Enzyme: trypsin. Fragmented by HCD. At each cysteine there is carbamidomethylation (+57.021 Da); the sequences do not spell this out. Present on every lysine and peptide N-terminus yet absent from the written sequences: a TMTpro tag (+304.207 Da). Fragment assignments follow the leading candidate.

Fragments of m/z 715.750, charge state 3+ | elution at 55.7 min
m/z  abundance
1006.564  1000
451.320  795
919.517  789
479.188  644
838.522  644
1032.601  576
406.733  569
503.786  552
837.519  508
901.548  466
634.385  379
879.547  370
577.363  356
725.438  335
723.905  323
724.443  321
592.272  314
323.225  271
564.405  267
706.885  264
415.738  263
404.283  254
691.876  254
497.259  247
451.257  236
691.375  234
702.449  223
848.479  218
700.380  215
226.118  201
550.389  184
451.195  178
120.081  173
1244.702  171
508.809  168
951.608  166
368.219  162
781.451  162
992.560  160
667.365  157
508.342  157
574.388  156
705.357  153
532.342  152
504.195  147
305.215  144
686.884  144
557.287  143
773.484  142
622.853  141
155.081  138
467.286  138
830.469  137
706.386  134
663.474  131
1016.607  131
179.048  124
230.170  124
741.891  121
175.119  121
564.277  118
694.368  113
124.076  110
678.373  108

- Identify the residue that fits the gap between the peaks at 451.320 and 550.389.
  The gap is 99.069, which matches valine (V), residue mass 99.068.

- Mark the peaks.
  451.320 -> y1+ | 550.389 -> y2+ | 663.474 -> y3+ | 879.547 -> y5+ | 1016.607 -> y6+ | 508.809 -> y6++ | 1244.702 -> y8+ | 622.853 -> y8++ | 686.884 -> y9++ | 404.283 -> b1+ | 574.388 -> b3+ | 702.449 -> b4+ | 773.484 -> b5+ | 901.548 -> b6+ | 741.891 -> b11++ | 678.373 -> y9-NH3++ | 305.215 -> intact tag

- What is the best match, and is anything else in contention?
    VGLQAQPMHSELVK (almost certain, 99%)

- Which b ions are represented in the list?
  b1, b3, b4, b5, b6 and b11.

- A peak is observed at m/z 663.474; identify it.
  It is y3+ at m/z 663.474: the last 3 residues (LVK), charge 1+.

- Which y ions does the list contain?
  y1, y2, y3, y5, y6, y8 and y9.

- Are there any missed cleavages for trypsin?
  None.